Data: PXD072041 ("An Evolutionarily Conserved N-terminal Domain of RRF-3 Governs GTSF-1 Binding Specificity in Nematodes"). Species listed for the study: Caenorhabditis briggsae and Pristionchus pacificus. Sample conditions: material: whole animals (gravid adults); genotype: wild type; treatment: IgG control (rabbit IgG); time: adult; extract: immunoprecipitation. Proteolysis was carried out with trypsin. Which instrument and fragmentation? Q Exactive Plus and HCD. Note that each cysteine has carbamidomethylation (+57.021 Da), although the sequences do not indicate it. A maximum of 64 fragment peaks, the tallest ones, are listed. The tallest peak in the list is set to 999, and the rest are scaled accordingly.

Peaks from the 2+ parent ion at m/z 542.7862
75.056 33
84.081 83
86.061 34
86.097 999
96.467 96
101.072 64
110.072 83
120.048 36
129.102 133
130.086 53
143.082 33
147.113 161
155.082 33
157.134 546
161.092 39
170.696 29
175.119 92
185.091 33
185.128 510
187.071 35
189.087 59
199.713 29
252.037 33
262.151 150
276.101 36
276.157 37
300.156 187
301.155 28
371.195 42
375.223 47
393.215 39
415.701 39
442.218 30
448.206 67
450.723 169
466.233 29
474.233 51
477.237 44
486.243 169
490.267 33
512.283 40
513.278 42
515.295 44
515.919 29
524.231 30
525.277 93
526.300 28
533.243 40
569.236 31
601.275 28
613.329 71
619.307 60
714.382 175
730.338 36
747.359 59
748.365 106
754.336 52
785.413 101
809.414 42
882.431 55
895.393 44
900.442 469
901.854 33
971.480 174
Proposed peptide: LADATTHVEK
Posterior probability: 99%
Molecular formula: C46H77N13O17; Theoretical neutral mass: 1083.5560 Da; Precursor error: +1.7 ppm; Share of listed intensity explained: 71%; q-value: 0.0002; Protein: Exportin-2 (WBGene00103193, A0A2A6BEN4); Species: Pristionchus pacificus; Neutral mass: 1083.558 Da
Identified fragments:
86.097,immonium L/I
157.134,a2
185.128,b2
900.442,y8
300.156,b3
714.382,y6
971.480,y9
486.243,y9^2+
450.723,y8^2+
147.113,y1
129.102,y1-18
785.413,y7
110.072,immonium H
84.081,immonium K-17
613.329,y5
882.431,y8-18
130.086,y1-17
375.223,y3
477.237,y9-18^2+
809.414,b8
371.195,b4
512.283,y4
393.215,y7^2+
276.157,y2
187.071,int. AD